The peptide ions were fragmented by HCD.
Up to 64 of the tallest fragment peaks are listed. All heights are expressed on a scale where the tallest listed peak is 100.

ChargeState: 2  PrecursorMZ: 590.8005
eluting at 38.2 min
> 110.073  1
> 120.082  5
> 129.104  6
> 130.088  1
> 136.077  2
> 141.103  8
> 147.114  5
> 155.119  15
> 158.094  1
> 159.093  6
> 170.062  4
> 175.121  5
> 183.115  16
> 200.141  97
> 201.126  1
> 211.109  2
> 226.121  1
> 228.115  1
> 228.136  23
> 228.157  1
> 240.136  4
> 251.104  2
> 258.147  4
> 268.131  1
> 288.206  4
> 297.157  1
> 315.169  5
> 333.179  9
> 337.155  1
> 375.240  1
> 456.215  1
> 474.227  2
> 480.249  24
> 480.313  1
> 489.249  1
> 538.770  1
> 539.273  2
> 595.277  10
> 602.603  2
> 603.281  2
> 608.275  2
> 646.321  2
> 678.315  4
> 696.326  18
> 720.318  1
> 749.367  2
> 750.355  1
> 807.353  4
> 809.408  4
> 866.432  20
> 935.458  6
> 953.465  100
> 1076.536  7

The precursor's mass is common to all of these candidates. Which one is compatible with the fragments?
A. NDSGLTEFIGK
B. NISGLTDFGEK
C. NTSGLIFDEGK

Candidate B: NISGLTDFGEK.

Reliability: 99%
Marked peaks:
- 120.08: F immonium
- 129.10: y1-H2O
- 130.09: y1-NH3
- 147.11: y1
- 183.12: int(IS-H2O)
- 200.14: a2
- 201.13: int(IS)
- 211.11: b2-NH3
- 228.14: b2
- 258.15: y2-H2O
- 297.16: b3-H2O
- 315.17: b3
- 333.18: y3
- 480.25: y4
- 595.28: y5
- 678.32: y6-H2O
- 696.33: y6
- 809.41: y7
- 866.43: y8
- 935.46: y9-H2O
- 953.47: y9